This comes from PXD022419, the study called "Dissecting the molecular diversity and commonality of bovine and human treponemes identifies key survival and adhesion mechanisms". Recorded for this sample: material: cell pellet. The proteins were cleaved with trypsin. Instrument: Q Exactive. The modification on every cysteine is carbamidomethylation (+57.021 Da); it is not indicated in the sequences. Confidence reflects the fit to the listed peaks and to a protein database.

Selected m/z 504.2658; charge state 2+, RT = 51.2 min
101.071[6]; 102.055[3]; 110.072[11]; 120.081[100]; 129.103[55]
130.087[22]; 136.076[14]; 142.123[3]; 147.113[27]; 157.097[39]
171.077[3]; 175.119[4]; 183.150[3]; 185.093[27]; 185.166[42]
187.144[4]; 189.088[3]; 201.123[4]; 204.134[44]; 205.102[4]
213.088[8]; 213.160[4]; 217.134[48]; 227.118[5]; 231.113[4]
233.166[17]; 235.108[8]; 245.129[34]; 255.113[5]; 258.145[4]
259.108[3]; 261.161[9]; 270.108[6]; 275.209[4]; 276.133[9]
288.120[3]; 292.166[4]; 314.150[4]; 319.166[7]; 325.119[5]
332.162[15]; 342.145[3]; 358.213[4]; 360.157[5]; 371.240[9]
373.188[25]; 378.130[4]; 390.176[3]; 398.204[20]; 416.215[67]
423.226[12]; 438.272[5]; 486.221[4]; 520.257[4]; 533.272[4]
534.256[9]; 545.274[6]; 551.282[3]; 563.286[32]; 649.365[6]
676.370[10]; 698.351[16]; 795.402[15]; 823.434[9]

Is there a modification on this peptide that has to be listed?
Negative.

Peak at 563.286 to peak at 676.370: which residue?
Here the gap is 113.084, a match for leucine or isoleucine (L/I) with its residue mass of 113.084.

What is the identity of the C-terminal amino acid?
Lysine, K.

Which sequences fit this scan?
SPFIFPDGK (0.99)

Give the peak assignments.
120.081 Imm-F, 129.103 y1-H2O, 130.087 y1-NH3, 147.113 y1, 157.097 a2, 185.093 b2, 204.134 y2, 213.088 PD internal, 217.134 PF-CO internal, 233.166 FI-CO internal, 245.129 PF internal, 261.161 FI internal, 270.108 PDG internal, 314.150 b3-H2O, 319.166 y3, 332.162 b3, 358.213 PFI internal, 360.157 FPD internal, 398.204 y4-H2O, 416.215 y4, 545.274 y5-H2O, 563.286 y5, 676.370 y6, 823.434 y7

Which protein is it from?
RNA helicase (TPHV1_40002, A0A0B7GV26, Treponema phagedenis), residues 464 to 472; the same sequence is also encoded elsewhere (other genes: 1).

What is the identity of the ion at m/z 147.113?
The ion at m/z 147.113 is y1, corresponding to the last residue (K), charge 1+.

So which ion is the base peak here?
The identity of the m/z 120.081 peak is Imm-F: the immonium ion of phenylalanine.

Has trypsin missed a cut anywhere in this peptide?
The peptide contains none.